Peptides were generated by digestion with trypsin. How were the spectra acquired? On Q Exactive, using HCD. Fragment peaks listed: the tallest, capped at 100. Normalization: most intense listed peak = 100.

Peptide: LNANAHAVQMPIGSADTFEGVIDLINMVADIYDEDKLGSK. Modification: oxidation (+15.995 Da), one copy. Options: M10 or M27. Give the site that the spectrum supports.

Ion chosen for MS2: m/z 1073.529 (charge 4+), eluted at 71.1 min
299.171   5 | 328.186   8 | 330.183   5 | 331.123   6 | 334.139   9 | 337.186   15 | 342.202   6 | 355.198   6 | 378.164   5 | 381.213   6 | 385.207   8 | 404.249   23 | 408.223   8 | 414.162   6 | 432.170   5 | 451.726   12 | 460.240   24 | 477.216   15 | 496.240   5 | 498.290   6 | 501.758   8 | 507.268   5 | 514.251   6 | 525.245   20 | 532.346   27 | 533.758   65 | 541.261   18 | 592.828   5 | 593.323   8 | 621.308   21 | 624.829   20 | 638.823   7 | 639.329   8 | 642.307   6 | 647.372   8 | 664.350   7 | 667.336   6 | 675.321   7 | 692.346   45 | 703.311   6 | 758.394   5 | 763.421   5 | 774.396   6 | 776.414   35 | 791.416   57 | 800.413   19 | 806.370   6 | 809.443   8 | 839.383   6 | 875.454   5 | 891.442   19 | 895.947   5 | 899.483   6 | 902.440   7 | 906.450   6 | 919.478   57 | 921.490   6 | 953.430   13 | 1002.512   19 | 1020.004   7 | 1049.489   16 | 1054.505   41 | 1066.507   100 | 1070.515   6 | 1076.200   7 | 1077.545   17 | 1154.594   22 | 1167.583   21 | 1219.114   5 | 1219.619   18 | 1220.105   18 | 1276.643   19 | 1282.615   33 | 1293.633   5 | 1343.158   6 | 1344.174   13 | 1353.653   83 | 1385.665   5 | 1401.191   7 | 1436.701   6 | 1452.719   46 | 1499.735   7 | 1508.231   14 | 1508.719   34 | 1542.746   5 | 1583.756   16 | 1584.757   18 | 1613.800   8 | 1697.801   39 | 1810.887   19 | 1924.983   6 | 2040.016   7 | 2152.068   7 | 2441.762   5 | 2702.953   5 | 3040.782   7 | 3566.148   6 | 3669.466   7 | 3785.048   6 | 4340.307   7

Agreement with b10++ at 533.758, b10 at 1066.507 and y15 at 1697.801 is found for M10 but not for M27. The peptide is LNANAHAVQM[Oxidation]PIGSADTFEGVIDLINMVADIYDEDKLGSK; the site is M10.

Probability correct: 99%
Interpreted peaks:
mz,ion
299.171,b3
328.186,internal VID
331.123,internal GSAD
334.139,internal FEG
342.202,internal IDL
355.198,internal PIGS
378.164,internal TFE
385.207,internal GVID
404.249,y4
451.726,b9-NH3++
460.240,b9++
525.245,b10-NH3++
532.346,y5
533.758,b10++
541.261,internal PIGSAD
621.308,b6
638.823,b12++
639.329,b12++ 13C
647.372,y6
664.350,a7
667.336,b13++
675.321,b7-NH3
692.346,b7
763.421,a8
776.414,y7
791.416,b8
891.442,y8
902.440,b9-NH3
919.478,b9
1002.512,b10-CH4SO
1020.004,y18++
1049.489,b10-NH3
1054.505,y9
1066.507,b10
1070.515,b21++
1154.594,y21++
1167.583,y10
1219.114,y22++
1276.643,b12
1282.615,y11
1293.633,y36+++
1343.158,y24++
1353.653,y12
1452.719,y13
1508.231,y28++
1508.719,y28++ 13C
1583.756,y14
1584.757,y14 13C
1697.801,y15
1810.887,y16
2152.068,y19